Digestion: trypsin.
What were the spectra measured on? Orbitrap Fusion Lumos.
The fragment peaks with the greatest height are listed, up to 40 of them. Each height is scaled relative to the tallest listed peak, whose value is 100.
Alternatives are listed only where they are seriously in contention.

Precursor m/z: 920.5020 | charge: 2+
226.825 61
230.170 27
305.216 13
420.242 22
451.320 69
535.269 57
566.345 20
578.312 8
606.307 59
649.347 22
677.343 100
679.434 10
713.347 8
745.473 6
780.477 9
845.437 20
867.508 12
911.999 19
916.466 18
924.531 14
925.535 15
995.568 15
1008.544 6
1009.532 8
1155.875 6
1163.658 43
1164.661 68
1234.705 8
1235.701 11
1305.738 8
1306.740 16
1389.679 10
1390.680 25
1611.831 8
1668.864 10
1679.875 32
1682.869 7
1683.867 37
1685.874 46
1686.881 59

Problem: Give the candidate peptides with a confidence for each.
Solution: (tmtpro)-DDAAPAAGSTLDK(tmtpro)
ID confidence: very strong

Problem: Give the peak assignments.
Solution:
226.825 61 unassigned
230.170 27 unassigned
305.216 13 whole tag
420.242 22 b1
451.320 69 y1
535.269 57 b2
566.345 20 y2
578.312 8 a3
606.307 59 b3
649.347 22 a4
677.343 100 b4
679.434 10 y3
713.347 8 unassigned
745.473 6 unassigned
780.477 9 y4
845.437 20 b6
867.508 12 y5
911.999 19 precursor-NH3²⁺
916.466 18 b7
924.531 14 y6
925.535 15 y6 M+1
995.568 15 y7
1008.544 6 unassigned
1009.532 8 unassigned
1155.875 6 unassigned
1163.658 43 y9
1164.661 68 unassigned
1234.705 8 y10
1235.701 11 y10 M+1
1305.738 8 y11
1306.740 16 unassigned
1389.679 10 b12
1390.680 25 unassigned
1611.831 8 unassigned
1668.864 10 unassigned
1679.875 32 unassigned
1682.869 7 unassigned
1683.867 37 unassigned
1685.874 46 unassigned
1686.881 59 unassigned

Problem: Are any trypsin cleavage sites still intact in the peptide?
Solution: No, none.

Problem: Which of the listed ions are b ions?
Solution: b1, b2, b3, b4, b6, b7 and b12.

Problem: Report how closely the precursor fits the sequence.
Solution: Since the calculated m/z is 920.5008, the error works out to +1.3 ppm.

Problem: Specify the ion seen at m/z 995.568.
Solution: The annotation at m/z 995.568 is y7, which stands for the last 7 residues (AGSTLDK), charge 1+.